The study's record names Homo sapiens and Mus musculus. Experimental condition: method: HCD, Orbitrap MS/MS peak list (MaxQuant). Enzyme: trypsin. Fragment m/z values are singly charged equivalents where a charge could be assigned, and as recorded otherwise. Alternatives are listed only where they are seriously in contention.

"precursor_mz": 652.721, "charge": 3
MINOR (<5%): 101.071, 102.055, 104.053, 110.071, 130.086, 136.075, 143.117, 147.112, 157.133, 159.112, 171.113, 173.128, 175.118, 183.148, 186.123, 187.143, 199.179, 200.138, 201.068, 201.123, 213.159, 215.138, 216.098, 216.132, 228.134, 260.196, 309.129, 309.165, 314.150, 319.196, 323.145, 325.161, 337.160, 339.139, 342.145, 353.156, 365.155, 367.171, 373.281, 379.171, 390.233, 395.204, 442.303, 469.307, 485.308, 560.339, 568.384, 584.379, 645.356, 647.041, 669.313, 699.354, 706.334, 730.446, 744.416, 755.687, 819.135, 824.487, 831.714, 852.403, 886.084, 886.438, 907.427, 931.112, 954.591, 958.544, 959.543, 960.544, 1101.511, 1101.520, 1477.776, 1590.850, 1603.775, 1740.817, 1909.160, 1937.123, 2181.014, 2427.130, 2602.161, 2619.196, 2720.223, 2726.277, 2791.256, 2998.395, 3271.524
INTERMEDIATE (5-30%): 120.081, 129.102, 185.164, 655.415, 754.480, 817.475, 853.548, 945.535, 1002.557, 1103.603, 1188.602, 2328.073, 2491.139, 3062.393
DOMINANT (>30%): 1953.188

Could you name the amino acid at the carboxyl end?
Residue: lysine (K).

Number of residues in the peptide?
It contains 22 residues.

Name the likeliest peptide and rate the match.
- SVKGLVAVVTGGASGLGLATAK | 99%

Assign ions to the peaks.
754.480 → b8
129.102 → y1-H2O
1002.557 → y12
1103.603 → y13
817.475 → y9
655.415 → b7
853.548 → b9
945.535 → y11
560.339 → y6
730.446 → y8
147.112 → y1
201.123 → y2-NH3
954.591 → b10
216.098 → internal TGG
319.196 → y3
390.233 → y4
159.112 → a2
485.308 → b5
228.134 → internal GLG
584.379 → b6
200.138 → y2-H2O
647.041 → precursor-NH3³⁺
130.086 → y1-NH3

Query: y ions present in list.
y1, y3, y4, y6, y8, y9, y11, y12 and y13.

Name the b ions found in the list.
b5, b6, b7, b8, b9 and b10.

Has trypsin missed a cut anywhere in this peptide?
No cut occurred after K3, so the count is 1.

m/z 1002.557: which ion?
The peak at m/z 1002.557 is y12: the last 12 residues (GGASGLGLATAK), charge 1+.